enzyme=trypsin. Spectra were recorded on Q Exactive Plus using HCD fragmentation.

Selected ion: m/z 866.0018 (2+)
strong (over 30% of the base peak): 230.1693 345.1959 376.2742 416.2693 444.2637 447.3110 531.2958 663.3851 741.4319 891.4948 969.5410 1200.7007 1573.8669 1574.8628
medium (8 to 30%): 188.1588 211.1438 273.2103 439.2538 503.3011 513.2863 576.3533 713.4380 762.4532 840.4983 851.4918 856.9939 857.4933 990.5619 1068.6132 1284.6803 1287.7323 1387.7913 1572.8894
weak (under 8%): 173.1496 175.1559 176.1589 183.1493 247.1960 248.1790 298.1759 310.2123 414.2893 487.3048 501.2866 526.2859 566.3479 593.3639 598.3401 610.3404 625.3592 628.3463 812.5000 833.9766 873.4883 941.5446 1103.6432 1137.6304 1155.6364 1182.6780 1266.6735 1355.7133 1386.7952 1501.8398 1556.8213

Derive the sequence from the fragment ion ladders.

The neutral mass calculated from the precursor m/z 866.0018 and charge 2+ is 1729.989 Da.

Take water plus a proton (19.018) as the start and read the y series from the C-terminus:
y1 376.2742: +357.2564 = K(+229.16)
y2 447.3110: +71.0368 = A
y3 576.3533: +129.0423 = E
y4 663.3851: +87.0318 = S
y5 762.4532: +99.0681 = V
y6 891.4948: +129.0416 = E
y7 990.5619: +99.0671 = V
y8 1103.6432: +113.0813 = L/I
y9 1200.7007: +97.0575 = P
y10 1287.7323: +87.0316 = S
y11 1386.7952: +99.0629 = V
From the last y ion to the whole peptide (MH+): 344.20 = D with the terminal +229.16

Here is the b series, read from the N-terminus and starting from a proton (1.007):
b1 345.1959: +344.1886 = D with the terminal +229.16
b2 444.2637: +99.0678 = V
b3 531.2958: +87.0321 = S
b4 628.3463: +97.0505 = P
b5 741.4319: +113.0856 = L/I
b6 840.4983: +99.0664 = V
b7 969.5410: +129.0427 = E
b8 1068.6132: +99.0722 = V
b9 1155.6364: +87.0232 = S
b10 1284.6803: +129.0439 = E
b11 1355.7133: +71.0330 = A
Interval from the last b ion to the full peptide (MH+ less H2O): 357.27 = K(+229.16)

The match is the peptide [TMT6plex]-DVSPIVEVSEAK[TMT6plex]. Its calculated mass is 1729.987 Da. Note that the steps do not separate L from I.

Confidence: 0.99
Annotation:
345.1959 → b1
531.2958 → b3
230.1693 → cleaved tag
444.2637 → b2
447.3110 → y2
376.2742 → y1
1200.7007 → y9
663.3851 → y4
741.4319 → b5
416.2693 → a2
891.4948 → y6
969.5410 → b7
762.4532 → y5
990.5619 → y7
840.4983 → b6
1287.7323 → y10
857.4933 → prec-18^2 iso1
503.3011 → a3
713.4380 → a5
576.3533 → y3
1068.6132 → b8
856.9939 → prec-18^2
1284.6803 → b10
1387.7913 → y11 iso1
211.1438 → int PI
513.2863 → b3-18
439.2538 → int PIVE
628.3463 → b4
1355.7133 → b11
1386.7952 → y11
812.5000 → a6
183.1493 → int PI-28
1155.6364 → b9
1103.6432 → y8
873.4883 → y6-18
941.5446 → a7
310.2123 → int PIV
610.3404 → b4-18
1137.6304 → b9-18
298.1759 → int SPI
1266.6735 → b10-18
1182.6780 → y9-18